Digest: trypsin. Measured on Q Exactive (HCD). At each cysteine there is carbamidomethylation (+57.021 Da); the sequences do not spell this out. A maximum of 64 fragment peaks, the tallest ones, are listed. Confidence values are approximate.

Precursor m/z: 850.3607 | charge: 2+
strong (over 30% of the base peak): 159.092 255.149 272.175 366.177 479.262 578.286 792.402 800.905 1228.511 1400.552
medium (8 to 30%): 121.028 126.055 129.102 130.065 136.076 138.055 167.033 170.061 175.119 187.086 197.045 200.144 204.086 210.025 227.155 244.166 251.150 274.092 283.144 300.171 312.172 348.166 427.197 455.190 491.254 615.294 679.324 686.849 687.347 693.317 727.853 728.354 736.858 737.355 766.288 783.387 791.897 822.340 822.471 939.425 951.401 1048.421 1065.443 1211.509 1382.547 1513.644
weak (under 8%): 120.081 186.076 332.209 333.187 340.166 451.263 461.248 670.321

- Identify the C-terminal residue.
  Arginine, written R.

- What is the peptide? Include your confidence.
  WIGDYNEEDSSAGTR (0.99)

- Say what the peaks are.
  1400.552 = y13; 272.175 = a2; 578.286 = y6; 159.092 = imm(W); 1228.511 = y11; 136.076 = imm(Y); 1065.443 = y10; 951.401 = y9; 693.317 = y7; 175.119 = y1; 1513.644 = y14; 300.171 = b2; 491.254 = y5; 1048.421 = y10-NH3; 1382.547 = y13-H2O; 333.187 = y3